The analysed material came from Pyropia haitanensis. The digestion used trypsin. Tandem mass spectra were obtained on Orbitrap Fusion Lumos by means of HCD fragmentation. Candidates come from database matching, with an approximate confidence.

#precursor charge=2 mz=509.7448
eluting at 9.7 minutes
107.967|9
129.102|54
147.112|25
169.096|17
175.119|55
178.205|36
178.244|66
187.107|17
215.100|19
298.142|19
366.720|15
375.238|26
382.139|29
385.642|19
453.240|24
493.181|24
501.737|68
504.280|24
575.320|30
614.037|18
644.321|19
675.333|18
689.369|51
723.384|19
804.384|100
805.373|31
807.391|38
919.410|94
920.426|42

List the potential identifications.
VDDNAESIR
Chance of being right: 99%

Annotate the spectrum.
mz,ion
804.384,y7
919.410,y8
175.119,y1
689.369,y6
575.320,y5
375.238,y3
504.280,y4
215.100,b2
187.107,a2

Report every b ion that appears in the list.
b2.